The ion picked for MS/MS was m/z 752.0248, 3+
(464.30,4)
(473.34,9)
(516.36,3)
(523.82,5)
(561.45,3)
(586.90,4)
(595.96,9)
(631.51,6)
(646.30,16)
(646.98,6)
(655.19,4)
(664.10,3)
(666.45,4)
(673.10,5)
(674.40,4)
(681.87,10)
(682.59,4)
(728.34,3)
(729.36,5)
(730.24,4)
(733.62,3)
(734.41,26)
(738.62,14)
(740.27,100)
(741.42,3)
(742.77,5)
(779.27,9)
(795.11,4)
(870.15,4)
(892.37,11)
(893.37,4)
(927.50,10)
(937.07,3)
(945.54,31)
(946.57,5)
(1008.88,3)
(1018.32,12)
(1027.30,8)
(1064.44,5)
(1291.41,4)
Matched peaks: 516.36 (y6); 674.40 (y8); 473.34 (y11++); 523.82 (y12++); 631.51 (y15++); 681.87 (y16++); 795.11 (y18++); 1027.30 (y21++); 779.27 (b6); 892.37 (b7); 1064.44 (b9); 655.19 (b12++); 870.15 (b17++); 927.50 (y11-H2O); 729.36 (y17-H2O++); 646.30 (b12-H2O++); 595.96 (y14++ or b11-H2O++); 738.62 (y17++ or b14-H2O++); 945.54 (y20++ or y11); 893.37 (b7 13C)
Proposed peptide: NSYDWIITAGSTPSSGTGPSGAK
Estimated probability: 90%
Other contenders: none in contention
Modifications: none
Formula: C97H148N26O36
Error: -1.1 ppm
Backbone bonds with an ion: 10 of 22
Measured neutral mass: 2253.053 Da
Order taken from the database: N1-S2, Y3-W5, G10-S11, P13-S15, G16-T17, G18-K23

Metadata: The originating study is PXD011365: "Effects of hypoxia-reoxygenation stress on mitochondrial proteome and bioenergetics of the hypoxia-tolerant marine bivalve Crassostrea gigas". In terms of species, the sample is from Magallana gigas. Experimental condition: material: gill mitochondria. Digestion of the proteins employed trypsin. These are CID spectra. The fragment scans are low resolution (about ±0.5 m/z).